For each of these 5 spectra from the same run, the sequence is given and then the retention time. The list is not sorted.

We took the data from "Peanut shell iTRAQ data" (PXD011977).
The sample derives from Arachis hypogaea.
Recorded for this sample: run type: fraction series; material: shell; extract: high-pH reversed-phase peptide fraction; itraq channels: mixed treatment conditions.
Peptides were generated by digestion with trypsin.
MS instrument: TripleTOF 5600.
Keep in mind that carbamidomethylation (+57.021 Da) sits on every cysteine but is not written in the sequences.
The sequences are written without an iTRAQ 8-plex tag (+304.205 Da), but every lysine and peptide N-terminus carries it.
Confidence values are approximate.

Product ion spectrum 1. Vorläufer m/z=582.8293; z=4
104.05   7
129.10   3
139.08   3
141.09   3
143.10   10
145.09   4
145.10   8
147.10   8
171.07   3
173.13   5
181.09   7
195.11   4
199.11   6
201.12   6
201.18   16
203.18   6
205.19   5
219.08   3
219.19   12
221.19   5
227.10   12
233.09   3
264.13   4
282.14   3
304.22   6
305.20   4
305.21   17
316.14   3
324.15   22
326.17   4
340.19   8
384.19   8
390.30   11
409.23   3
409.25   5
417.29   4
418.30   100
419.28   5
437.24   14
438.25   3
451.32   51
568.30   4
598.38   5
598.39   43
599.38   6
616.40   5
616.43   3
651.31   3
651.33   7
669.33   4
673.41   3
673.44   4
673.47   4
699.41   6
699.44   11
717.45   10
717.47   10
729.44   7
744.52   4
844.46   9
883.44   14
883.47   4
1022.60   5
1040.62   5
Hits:
#1 LPTTPPEIMTVDMFK [99%]
Peak assignments:
104.05   7 = none
129.10   3 = none
139.08   3 = none
141.09   3 = none
143.10   10 = none
145.09   4 = none
145.10   8 = none
147.10   8 = none
171.07   3 = none
173.13   5 = none
181.09   7 = none
195.11   4 = none
199.11   6 = none
201.12   6 = none
201.18   16 = none
203.18   6 = none
205.19   5 = none
219.08   3 = none
219.19   12 = none
221.19   5 = none
227.10   12 = none
233.09   3 = none
264.13   4 = none
282.14   3 = none
304.22   6 = none
305.20   4 = none
305.21   17 = cleaved tag
316.14   3 = none
324.15   22 = internal PPE
326.17   4 = none
340.19   8 = internal PEI
384.19   8 = none
390.30   11 = a1
409.23   3 = none
409.25   5 = none
417.29   4 = none
418.30   100 = b1
419.28   5 = none
437.24   14 = internal PPEI
438.25   3 = none
451.32   51 = y1
568.30   4 = none
598.38   5 = y2
598.39   43 = none
599.38   6 = none
616.40   5 = b3
616.43   3 = none
651.31   3 = none
651.33   7 = none
669.33   4 = internal PPEIMT
673.41   3 = none
673.44   4 = none
673.47   4 = none
699.41   6 = none
699.44   11 = b4-H2O
717.45   10 = b4
717.47   10 = none
729.44   7 = y3
744.52   4 = none
844.46   9 = y4
883.44   14 = none
883.47   4 = none
1022.60   5 = b7-H2O
1040.62   5 = none
Elution time: 44.8 minutes

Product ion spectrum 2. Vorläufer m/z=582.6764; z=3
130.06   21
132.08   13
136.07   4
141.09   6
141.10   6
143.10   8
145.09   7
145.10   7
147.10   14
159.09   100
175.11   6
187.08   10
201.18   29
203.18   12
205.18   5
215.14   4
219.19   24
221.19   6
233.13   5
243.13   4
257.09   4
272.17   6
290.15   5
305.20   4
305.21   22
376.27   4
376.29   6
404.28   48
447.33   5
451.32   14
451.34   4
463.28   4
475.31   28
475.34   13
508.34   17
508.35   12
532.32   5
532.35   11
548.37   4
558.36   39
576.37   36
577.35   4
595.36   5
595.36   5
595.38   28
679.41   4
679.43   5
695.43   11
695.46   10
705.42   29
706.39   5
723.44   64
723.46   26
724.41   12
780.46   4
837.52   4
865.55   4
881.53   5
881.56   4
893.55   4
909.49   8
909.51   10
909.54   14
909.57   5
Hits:
#1 VATFWIESGK [99%]
Peak assignments:
130.06   21 = none
132.08   13 = none
136.07   4 = none
141.09   6 = none
141.10   6 = none
143.10   8 = none
145.09   7 = none
145.10   7 = none
147.10   14 = none
159.09   100 = none
175.11   6 = none
187.08   10 = none
201.18   29 = none
203.18   12 = none
205.18   5 = none
215.14   4 = none
219.19   24 = none
221.19   6 = none
233.13   5 = none
243.13   4 = none
257.09   4 = none
272.17   6 = none
290.15   5 = none
305.20   4 = none
305.21   22 = cleaved tag
376.27   4 = none
376.29   6 = a1
404.28   48 = b1
447.33   5 = a2
451.32   14 = y1
451.34   4 = none
463.28   4 = none
475.31   28 = b2
475.34   13 = none
508.34   17 = y2
508.35   12 = none
532.32   5 = none
532.35   11 = none
548.37   4 = a3
558.36   39 = b3-H2O
576.37   36 = b3
577.35   4 = y3-H2O
595.36   5 = none
595.36   5 = y3
595.38   28 = none
679.41   4 = none
679.43   5 = none
695.43   11 = none
695.46   10 = none
705.42   29 = b4-H2O
706.39   5 = y4-H2O
723.44   64 = b4
723.46   26 = none
724.41   12 = y4
780.46   4 = none
837.52   4 = none
865.55   4 = none
881.53   5 = none
881.56   4 = none
893.55   4 = none
909.49   8 = none
909.51   10 = b5
909.54   14 = none
909.57   5 = none
Elution time: 33.7 minutes

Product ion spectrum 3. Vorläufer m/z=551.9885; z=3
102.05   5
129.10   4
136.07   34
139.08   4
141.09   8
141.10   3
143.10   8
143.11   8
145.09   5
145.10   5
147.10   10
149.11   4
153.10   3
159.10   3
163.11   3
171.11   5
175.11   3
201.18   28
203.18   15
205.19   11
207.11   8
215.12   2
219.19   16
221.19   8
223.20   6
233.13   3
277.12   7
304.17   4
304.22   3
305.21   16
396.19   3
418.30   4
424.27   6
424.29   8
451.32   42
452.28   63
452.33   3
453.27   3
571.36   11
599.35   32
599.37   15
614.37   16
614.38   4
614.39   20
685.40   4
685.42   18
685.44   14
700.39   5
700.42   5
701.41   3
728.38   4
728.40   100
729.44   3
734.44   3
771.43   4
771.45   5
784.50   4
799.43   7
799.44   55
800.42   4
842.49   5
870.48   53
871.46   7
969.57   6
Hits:
#1 FFEAAVAYK [99%]
Peak assignments:
102.05   5 = none
129.10   4 = none
136.07   34 = none
139.08   4 = none
141.09   8 = none
141.10   3 = none
143.10   8 = none
143.11   8 = none
145.09   5 = none
145.10   5 = none
147.10   10 = none
149.11   4 = none
153.10   3 = none
159.10   3 = none
163.11   3 = none
171.11   5 = none
175.11   3 = none
201.18   28 = none
203.18   15 = none
205.19   11 = none
207.11   8 = none
215.12   2 = none
219.19   16 = none
221.19   8 = none
223.20   6 = none
233.13   3 = none
277.12   7 = internal FE
304.17   4 = none
304.22   3 = none
305.21   16 = none
396.19   3 = none
418.30   4 = none
424.27   6 = none
424.29   8 = a1
451.32   42 = y1
452.28   63 = b1
452.33   3 = none
453.27   3 = none
571.36   11 = a2
599.35   32 = b2
599.37   15 = none
614.37   16 = none
614.38   4 = y2
614.39   20 = none
685.40   4 = none
685.42   18 = y3
685.44   14 = none
700.39   5 = a3
700.42   5 = none
701.41   3 = none
728.38   4 = none
728.40   100 = b3
729.44   3 = none
734.44   3 = none
771.43   4 = a4
771.45   5 = none
784.50   4 = y4
799.43   7 = b4
799.44   55 = none
800.42   4 = none
842.49   5 = none
870.48   53 = b5
871.46   7 = none
969.57   6 = none
Elution time: 34.0 minutes

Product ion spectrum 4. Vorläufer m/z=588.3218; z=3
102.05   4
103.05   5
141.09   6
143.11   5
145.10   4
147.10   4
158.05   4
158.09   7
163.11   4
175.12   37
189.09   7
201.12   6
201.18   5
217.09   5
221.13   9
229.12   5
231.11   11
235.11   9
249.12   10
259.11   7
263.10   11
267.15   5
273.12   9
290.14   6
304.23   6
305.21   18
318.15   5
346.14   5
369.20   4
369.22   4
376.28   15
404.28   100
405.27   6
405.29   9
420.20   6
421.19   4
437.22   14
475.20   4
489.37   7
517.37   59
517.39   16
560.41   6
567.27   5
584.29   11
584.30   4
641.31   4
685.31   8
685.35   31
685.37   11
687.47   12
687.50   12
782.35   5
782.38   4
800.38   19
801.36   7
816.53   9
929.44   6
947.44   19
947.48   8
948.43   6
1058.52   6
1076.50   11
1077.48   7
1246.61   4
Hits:
#1 VIAVEFDTFFDR [99%]
Peak assignments:
102.05   4 = none
103.05   5 = none
141.09   6 = none
143.11   5 = none
145.10   4 = none
147.10   4 = none
158.05   4 = none
158.09   7 = none
163.11   4 = none
175.12   37 = y1
189.09   7 = none
201.12   6 = none
201.18   5 = none
217.09   5 = none
221.13   9 = none
229.12   5 = none
231.11   11 = none
235.11   9 = none
249.12   10 = none
259.11   7 = none
263.10   11 = internal FD
267.15   5 = none
273.12   9 = y2-NH3
290.14   6 = y2
304.23   6 = none
305.21   18 = none
318.15   5 = none
346.14   5 = none
369.20   4 = none
369.22   4 = none
376.28   15 = a1
404.28   100 = b1
405.27   6 = none
405.29   9 = none
420.20   6 = y3-NH3
421.19   4 = none
437.22   14 = y3
475.20   4 = none
489.37   7 = a2
517.37   59 = b2
517.39   16 = none
560.41   6 = a3
567.27   5 = y4-NH3
584.29   11 = y4
584.30   4 = none
641.31   4 = none
685.31   8 = none
685.35   31 = none
685.37   11 = none
687.47   12 = b4
687.50   12 = none
782.35   5 = y6-H2O
782.38   4 = none
800.38   19 = y6
801.36   7 = none
816.53   9 = b5
929.44   6 = none
947.44   19 = y7
947.48   8 = none
948.43   6 = none
1058.52   6 = none
1076.50   11 = none
1077.48   7 = none
1246.61   4 = none
Elution time: 63.9 minutes

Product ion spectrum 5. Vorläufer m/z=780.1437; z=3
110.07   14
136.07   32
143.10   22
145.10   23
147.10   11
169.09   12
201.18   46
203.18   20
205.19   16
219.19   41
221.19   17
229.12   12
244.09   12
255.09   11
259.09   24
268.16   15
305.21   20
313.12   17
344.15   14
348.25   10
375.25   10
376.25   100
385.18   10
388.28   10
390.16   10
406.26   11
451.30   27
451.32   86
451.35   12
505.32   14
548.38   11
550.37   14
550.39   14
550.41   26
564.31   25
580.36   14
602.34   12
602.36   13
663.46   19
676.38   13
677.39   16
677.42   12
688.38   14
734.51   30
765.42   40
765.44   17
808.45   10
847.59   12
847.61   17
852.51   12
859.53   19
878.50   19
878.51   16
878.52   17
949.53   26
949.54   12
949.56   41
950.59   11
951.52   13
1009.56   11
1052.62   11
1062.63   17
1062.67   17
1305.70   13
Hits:
#1 APEYLALNESVIALVK [99%]
Peak assignments:
110.07   14 = none
136.07   32 = none
143.10   22 = none
145.10   23 = none
147.10   11 = none
169.09   12 = none
201.18   46 = none
203.18   20 = none
205.19   16 = none
219.19   41 = none
221.19   17 = none
229.12   12 = none
244.09   12 = none
255.09   11 = none
259.09   24 = none
268.16   15 = none
305.21   20 = cleaved tag
313.12   17 = none
344.15   14 = none
348.25   10 = a1
375.25   10 = none
376.25   100 = b1
385.18   10 = none
388.28   10 = none
390.16   10 = internal PEY
406.26   11 = none
451.30   27 = none
451.32   86 = y1
451.35   12 = none
505.32   14 = none
548.38   11 = none
550.37   14 = none
550.39   14 = y2
550.41   26 = none
564.31   25 = none
580.36   14 = none
602.34   12 = b3
602.36   13 = none
663.46   19 = y3
676.38   13 = none
677.39   16 = none
677.42   12 = none
688.38   14 = none
734.51   30 = y4
765.42   40 = b4
765.44   17 = none
808.45   10 = none
847.59   12 = y5
847.61   17 = none
852.51   12 = none
859.53   19 = none
878.50   19 = b5
878.51   16 = none
878.52   17 = none
949.53   26 = b6
949.54   12 = none
949.56   41 = none
950.59   11 = none
951.52   13 = none
1009.56   11 = none
1052.62   11 = none
1062.63   17 = b7
1062.67   17 = none
1305.70   13 = b9
Elution time: 50.9 minutes